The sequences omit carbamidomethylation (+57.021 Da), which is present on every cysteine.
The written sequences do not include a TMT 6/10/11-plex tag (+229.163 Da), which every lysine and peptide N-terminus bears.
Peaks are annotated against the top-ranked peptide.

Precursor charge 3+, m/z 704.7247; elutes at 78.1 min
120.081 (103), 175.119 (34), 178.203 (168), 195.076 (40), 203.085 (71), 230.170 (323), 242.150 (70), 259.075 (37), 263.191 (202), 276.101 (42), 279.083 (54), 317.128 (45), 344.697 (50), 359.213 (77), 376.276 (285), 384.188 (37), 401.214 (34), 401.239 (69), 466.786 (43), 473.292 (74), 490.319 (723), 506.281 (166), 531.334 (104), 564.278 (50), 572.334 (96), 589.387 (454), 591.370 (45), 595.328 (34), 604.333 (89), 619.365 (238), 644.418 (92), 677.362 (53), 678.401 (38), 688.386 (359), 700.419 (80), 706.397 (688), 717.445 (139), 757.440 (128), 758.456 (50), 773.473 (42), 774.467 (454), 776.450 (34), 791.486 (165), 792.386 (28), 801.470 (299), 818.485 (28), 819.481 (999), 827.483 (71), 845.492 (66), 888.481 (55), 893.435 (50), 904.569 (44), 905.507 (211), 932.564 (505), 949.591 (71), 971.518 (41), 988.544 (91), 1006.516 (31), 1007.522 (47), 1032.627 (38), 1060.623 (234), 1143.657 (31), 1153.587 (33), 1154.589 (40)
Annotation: 120.081 Imm-F | 230.170 cleaved tag | 242.150 int. LQ | 276.101 int. QM[Oxidation] | 279.083 int. M[Oxidation]M | 317.128 int. MGQ | 359.213 b1 | 376.276 y1 | 473.292 y2-NH3 | 490.319 y2 | 506.281 b2 | 589.387 y3 | 591.370 a3 | 619.365 b3 | 678.401 a4 | 688.386 b4-H2O | 700.419 y4-NH3 | 706.397 b4 | 717.445 y4 | 757.440 y5-NH3 | 774.467 y5 | 791.486 a5 | 801.470 b5-H2O | 819.481 b5 | 888.481 y6-NH3 | 904.569 a6 | 905.507 y6 | 932.564 b6 | 988.544 y7-CH4SO | 1032.627 a7 | 1060.623 b7 | 1143.657 b8-CH4SO
Peptide matches:
- EFLSLLQM[Oxidation]MGQVNK (99%)
Modifications: oxidation on M8
Calculated monoisotopic mass: 2111.1525 Da
Error: -0.1 ppm
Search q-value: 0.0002
Organism: Mus musculus
Stretches of unproven order: none

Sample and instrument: The material is from Mus musculus. Protein digestion was performed with trypsin. Tandem mass spectra were obtained on Orbitrap Fusion Lumos by means of HCD fragmentation.